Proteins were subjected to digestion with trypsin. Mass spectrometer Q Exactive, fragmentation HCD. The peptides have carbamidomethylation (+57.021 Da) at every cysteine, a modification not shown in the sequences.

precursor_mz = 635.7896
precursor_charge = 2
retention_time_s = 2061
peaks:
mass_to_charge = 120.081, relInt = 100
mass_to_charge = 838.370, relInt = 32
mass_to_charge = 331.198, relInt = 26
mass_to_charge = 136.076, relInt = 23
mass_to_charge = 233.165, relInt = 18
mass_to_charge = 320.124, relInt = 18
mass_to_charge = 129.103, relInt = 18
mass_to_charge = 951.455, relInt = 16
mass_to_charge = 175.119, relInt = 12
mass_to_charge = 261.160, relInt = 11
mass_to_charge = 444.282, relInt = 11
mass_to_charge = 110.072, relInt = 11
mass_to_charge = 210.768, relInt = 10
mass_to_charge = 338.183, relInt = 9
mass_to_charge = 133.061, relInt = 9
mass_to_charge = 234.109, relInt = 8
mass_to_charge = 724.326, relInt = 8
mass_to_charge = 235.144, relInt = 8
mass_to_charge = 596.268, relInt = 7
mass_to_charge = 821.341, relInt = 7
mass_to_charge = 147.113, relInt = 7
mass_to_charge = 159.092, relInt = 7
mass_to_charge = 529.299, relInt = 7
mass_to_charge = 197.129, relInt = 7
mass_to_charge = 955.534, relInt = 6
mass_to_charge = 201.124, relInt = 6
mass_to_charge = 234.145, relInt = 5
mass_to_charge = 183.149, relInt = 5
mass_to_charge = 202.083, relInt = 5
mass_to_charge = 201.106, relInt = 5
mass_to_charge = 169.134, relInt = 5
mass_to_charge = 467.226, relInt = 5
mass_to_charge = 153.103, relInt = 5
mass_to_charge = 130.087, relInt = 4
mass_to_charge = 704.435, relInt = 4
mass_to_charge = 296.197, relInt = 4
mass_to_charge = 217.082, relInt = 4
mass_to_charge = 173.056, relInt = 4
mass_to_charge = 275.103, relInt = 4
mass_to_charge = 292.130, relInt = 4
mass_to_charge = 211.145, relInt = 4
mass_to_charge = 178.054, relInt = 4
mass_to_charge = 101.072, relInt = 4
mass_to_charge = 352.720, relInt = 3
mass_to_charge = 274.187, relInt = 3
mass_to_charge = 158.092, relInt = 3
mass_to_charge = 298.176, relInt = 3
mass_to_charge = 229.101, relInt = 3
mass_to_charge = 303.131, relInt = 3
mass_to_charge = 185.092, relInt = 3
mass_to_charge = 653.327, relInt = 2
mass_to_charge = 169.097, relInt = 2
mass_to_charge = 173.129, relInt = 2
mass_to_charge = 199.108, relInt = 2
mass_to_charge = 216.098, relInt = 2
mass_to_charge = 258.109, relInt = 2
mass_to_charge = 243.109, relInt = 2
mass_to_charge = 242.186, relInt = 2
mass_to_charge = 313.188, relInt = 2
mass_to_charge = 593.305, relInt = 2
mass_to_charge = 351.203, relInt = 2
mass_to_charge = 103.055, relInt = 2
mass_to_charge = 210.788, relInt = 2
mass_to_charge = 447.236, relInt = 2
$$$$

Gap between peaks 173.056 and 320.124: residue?
The separation is 147.068, consistent with phenylalanine (F) at residue mass 147.068.

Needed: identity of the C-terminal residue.
Arginine (R).

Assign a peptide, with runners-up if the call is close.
{"DGFINQEEYR": 0.99}

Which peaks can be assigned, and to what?
101.072 -> imm(Q) | 120.081 -> imm(F) | 136.076 -> imm(Y) | 158.092 -> y1-NH3+ | 173.056 -> b2+ | 175.119 -> y1+ | 233.165 -> internal FI-CO | 243.109 -> internal NQ | 258.109 -> internal QE | 261.160 -> internal FI | 292.130 -> a3+ | 320.124 -> b3+ | 338.183 -> y2+ | 467.226 -> y3+ | 596.268 -> y4+ | 724.326 -> y5+ | 821.341 -> y6-NH3+ | 838.370 -> y6+ | 951.455 -> y7+